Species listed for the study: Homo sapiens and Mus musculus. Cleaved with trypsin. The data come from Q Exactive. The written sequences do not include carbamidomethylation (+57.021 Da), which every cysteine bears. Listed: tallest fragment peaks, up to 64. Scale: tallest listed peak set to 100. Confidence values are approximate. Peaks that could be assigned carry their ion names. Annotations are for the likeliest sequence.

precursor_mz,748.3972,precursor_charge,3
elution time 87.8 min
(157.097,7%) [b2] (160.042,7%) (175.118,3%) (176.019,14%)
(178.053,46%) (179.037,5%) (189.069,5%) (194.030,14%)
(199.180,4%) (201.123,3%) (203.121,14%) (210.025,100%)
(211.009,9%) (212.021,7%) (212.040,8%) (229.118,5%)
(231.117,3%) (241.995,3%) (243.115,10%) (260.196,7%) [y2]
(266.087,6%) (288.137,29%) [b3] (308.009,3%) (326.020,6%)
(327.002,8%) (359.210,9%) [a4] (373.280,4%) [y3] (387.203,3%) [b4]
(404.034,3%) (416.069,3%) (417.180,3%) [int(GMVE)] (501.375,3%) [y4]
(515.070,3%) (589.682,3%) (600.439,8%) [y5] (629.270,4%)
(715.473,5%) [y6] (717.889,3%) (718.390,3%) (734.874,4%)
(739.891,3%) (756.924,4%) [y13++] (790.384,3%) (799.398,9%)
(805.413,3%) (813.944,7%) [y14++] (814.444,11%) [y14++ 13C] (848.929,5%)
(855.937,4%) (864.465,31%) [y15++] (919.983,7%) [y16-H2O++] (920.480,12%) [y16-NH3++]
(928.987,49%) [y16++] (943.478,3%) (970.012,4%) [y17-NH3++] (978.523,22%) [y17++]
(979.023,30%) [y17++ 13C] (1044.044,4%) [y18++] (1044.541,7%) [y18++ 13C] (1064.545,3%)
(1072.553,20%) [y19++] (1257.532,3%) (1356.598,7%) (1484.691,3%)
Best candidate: VGMVETNSQDRPVDDVKIIK
Estimated probability: 0.50
Other contenders: VGMVETNSQDRPVDDVKILK (confidence 0.50)
Precursor neutral mass: 2242.170 Da